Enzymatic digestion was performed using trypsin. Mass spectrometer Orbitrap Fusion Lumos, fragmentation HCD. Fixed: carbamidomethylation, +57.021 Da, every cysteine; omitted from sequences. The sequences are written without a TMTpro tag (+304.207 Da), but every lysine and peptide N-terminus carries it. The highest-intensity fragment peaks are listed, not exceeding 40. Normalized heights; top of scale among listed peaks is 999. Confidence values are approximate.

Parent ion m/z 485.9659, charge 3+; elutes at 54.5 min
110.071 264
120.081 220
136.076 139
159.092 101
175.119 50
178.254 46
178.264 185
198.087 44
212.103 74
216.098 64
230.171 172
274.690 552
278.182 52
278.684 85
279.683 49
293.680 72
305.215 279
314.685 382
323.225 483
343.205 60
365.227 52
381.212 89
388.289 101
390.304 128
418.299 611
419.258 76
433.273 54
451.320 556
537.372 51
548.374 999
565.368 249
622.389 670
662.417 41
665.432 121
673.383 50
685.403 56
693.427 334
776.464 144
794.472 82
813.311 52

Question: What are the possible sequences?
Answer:
  LFGATNPK (0.99)

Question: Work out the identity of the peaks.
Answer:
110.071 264 unknown
120.081 220 imm. F
136.076 139 unknown
159.092 101 unknown
175.119 50 unknown
178.254 46 unknown
178.264 185 unknown
198.087 44 internal TN-18
212.103 74 internal NP
216.098 64 internal TN
230.171 172 unknown
274.690 552 y2(2+)
278.182 52 unknown
278.684 85 unknown
279.683 49 unknown
293.680 72 unknown
305.215 279 tag ion
314.685 382 unknown
323.225 483 unknown
343.205 60 unknown
365.227 52 unknown
381.212 89 unknown
388.289 101 unknown
390.304 128 a1
418.299 611 b1
419.258 76 unknown
433.273 54 unknown
451.320 556 y1
537.372 51 a2
548.374 999 y2
565.368 249 b2
622.389 670 b3
662.417 41 y3
665.432 121 a4
673.383 50 unknown
685.403 56 unknown
693.427 334 b4
776.464 144 b5-18
794.472 82 b5
813.311 52 unknown

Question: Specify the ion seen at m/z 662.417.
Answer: The signal at m/z 662.417 corresponds to y3, namely the last 3 residues (NPK), charge 1+.